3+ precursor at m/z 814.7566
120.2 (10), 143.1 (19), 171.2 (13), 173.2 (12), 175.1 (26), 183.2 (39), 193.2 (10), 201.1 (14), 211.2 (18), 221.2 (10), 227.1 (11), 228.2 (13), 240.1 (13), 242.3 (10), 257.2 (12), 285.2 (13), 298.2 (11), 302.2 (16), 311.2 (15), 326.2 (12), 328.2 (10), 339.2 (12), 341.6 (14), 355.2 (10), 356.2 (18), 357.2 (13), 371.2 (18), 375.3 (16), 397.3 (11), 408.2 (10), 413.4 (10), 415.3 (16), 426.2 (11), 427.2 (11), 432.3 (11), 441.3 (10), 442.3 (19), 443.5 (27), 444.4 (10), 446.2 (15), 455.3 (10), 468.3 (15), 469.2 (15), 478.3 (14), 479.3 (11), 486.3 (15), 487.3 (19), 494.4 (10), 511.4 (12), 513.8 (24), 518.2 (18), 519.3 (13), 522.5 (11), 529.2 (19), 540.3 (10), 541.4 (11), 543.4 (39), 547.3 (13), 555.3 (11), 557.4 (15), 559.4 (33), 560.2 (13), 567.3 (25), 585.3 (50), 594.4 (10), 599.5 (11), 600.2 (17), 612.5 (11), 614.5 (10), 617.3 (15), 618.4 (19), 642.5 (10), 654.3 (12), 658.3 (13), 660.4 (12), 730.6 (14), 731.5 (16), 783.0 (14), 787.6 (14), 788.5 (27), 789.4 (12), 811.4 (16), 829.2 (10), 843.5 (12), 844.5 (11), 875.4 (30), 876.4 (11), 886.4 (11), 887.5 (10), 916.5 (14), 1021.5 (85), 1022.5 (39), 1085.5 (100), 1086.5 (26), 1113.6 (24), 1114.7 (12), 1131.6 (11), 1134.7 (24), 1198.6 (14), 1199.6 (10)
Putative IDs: no peptide assigned

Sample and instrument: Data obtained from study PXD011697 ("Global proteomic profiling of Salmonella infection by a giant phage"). The sample is from Salmonella phage SPN3US. Conditions of this sample: material: cells; medium: M9CA medium with glucose. Enzymatic digestion was performed using trypsin. Spectra were acquired on Orbitrap Fusion Lumos. MS2 resolution: low (0.5 m/z tolerance).